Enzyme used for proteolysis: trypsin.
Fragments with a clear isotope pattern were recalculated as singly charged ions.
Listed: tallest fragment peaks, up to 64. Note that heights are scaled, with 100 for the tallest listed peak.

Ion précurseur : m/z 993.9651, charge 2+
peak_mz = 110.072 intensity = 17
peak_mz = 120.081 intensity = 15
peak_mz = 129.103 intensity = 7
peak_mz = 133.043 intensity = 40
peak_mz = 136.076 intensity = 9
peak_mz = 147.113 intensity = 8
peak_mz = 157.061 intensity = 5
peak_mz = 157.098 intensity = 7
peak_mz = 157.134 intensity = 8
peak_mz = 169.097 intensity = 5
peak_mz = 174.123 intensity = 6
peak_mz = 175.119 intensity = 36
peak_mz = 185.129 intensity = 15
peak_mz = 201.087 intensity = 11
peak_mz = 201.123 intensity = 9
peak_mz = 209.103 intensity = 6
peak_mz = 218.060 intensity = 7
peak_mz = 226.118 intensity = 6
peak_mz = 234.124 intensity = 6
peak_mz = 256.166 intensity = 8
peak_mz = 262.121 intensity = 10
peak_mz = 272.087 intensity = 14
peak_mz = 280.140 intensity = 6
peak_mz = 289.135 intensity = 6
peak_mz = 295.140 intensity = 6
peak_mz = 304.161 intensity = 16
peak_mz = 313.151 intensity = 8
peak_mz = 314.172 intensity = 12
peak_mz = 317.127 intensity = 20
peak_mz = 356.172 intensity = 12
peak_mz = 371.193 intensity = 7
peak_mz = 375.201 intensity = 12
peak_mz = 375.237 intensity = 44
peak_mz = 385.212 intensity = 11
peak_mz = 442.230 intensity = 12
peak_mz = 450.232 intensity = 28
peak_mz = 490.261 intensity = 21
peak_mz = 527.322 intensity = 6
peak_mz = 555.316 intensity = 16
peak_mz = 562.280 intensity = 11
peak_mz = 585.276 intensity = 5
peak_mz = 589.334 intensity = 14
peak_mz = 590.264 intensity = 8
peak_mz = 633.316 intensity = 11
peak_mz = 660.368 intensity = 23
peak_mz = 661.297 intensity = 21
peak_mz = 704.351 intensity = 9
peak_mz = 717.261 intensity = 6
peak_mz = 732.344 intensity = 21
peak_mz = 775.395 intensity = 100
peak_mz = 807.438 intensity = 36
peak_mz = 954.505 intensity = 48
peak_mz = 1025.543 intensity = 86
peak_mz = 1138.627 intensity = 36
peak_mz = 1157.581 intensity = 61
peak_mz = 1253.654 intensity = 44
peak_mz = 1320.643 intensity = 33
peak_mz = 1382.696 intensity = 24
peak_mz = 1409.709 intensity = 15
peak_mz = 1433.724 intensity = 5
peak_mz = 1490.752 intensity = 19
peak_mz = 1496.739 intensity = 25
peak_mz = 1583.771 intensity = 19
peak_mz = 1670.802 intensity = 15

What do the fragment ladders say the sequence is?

Precursor: m/z 993.9651; charge: 2+; neutral mass: 1985.916 Da.

With water plus a proton (19.018) as the starting point, the y ladder from the C-terminus reads:
y1 175.119: +156.101 = R
y3 375.237: +200.118 = a gap, perhaps L/I + S, or T + V
y4 490.261: +115.024 = D
y5 589.334: +99.073 = V
y6 660.368: +71.034 = A
y7 807.438: +147.070 = F
y8 954.505: +147.067 = F
y9 1025.543: +71.038 = A
y10 1138.627: +113.084 = L/I
y11 1253.654: +115.027 = D
y12 1382.696: +129.042 = E
y13 1496.739: +114.043 = N
y14 1583.771: +87.032 = S
y15 1670.802: +87.031 = S
Last y -> MH+ (whole peptide): 316.12 = a gap, perhaps C(+57.02) + R

The b-ion series, read from the N-terminus, with a start of 1.007 (one proton):
b ion 157.098: +156.091 = a gap, perhaps R, or G + V
b ion 317.127: +160.029 = C(+57.02)

Reading, N- to C-terminus: [156.091 Da]C(+57.02)SSNEDLAFFAVD[200.118 Da]R (unresolved stretches are given as masses). L stands for leucine or isoleucine, which have the same mass.

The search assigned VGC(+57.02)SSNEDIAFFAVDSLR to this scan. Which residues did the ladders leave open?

156.091: VG, 156.090 by calculation
200.118: SL, 200.116 by calculation
Calculated mass 1985.915 Da; observed 1985.916 Da.

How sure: 0.99
Identified fragments:
  120.081 Imm-F
  129.103 a2+
  133.043 Imm-C(cam)
  157.098 b2+
  157.134 int. IA-CO
  175.119 y1+
  185.129 int. IA
  201.123 int. SL
  218.060 int. GC(+57.02)
  289.135 a3+
  317.127 b3+
  375.237 y3+
  490.261 y4+
  589.334 y5+
  660.368 y6+
  807.438 y7+
  954.505 y8+
  1025.543 y9+
  1138.627 y10+
  1253.654 y11+
  1382.696 y12+
  1496.739 y13+
  1583.771 y14+
  1670.802 y15+